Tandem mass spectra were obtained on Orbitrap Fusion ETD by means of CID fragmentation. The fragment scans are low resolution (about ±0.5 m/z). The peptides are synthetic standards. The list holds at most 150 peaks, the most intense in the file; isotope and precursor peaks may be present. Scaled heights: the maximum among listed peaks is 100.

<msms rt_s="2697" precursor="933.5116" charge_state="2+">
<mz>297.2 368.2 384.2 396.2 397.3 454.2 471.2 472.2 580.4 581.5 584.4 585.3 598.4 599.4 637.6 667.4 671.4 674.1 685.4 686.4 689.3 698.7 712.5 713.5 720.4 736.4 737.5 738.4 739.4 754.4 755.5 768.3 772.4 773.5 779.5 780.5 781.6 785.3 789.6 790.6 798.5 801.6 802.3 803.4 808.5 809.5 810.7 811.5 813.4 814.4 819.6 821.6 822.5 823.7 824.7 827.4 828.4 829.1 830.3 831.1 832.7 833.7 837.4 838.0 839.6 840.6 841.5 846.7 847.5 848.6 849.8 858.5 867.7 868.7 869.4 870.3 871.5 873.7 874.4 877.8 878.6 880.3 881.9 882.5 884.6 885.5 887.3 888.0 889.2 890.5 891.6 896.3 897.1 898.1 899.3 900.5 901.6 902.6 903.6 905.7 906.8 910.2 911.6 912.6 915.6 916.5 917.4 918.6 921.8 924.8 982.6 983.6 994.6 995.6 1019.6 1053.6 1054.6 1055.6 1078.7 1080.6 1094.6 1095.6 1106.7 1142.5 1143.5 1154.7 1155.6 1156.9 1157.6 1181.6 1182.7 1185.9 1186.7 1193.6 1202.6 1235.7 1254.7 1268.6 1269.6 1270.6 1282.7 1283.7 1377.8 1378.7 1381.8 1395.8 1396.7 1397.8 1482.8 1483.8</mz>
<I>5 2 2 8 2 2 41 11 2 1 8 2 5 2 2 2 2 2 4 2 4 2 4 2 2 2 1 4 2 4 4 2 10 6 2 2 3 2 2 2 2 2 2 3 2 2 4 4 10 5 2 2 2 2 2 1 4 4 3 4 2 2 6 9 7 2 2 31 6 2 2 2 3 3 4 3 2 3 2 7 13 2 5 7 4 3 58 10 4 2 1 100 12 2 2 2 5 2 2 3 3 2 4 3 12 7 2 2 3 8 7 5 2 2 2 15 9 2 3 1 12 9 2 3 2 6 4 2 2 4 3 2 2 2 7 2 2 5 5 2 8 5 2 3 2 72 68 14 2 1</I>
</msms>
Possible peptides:
1. HFVTISSPLATQIPQAVG [99%]
Molecular formula: C85H136N22O25 | Calculated mass: 1865.0047 Da | Bond coverage: 12 of 17 | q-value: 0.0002 | Measured neutral mass: 1865.009 Da | Peptide ends: one end was not made by the enzyme | Order not fixed by the main ion series: H1-V3, T4-I5, P14-A16
Explained peaks: y5 471.2, y6 584.4, y7 712.5, y8 813.4, y9 884.6, y11 1094.6, y12 1181.6, y13 1268.6, y15 1482.8, b5 598.4, b6 685.4, b7 772.4, b8 869.4, b9 982.6, b10 1053.6, b11 1154.7, b12 1282.7, b13 1395.8, b16(2+) 846.7, b17(2+) 896.3, y5-NH3 454.2, b6-H2O 667.4, b7-H2O 754.4, b13-H2O 1377.8, b13-NH3 1378.7, y5+i 472.2, y6+i 585.3, b5+i 599.4, b6+i 686.4, y7+i 713.5, b7+i 773.5, y8+i 814.4, b9+i 983.6, b10+i 1054.6, y11+i 1095.6, b11+i 1155.6, y12+i 1182.7, y13+i 1269.6, b12+i 1283.7, b13+i 1396.7, y15+i 1483.8